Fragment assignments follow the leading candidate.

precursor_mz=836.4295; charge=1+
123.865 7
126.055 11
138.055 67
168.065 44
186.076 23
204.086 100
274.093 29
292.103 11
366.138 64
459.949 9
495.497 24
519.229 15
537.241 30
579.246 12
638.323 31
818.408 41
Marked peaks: {"precursor-H2O": 818.408, "y7": 638.323, "b6": 537.241, "b6-H2O": 519.229}
Match: TPGGSHPAL (fairly confident)
Theoretical neutral mass: 835.4188 Da | Precursor mass error: +4.1 ppm | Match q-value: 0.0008 | From protein: F-box/LRR-repeat protein 6 (FBXL6, Q8N531) | Organism: Homo sapiens | Stretches of unproven order: T1-P2, G3-H6, P7-L9

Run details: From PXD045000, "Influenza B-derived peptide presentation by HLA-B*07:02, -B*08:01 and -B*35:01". In terms of species, the sample is from Homo sapiens. Sample details: strain: C1R.B*35:01; material: B-lymphoblastoid cells; genotype: transfected with HLA-B*35:01; treatment: uninfected; extract: HLA class I peptides immunopurified with W6/32 antibody; fraction: pool 8. Enzyme: none (no digestion step). MS/MS acquired on Q Exactive.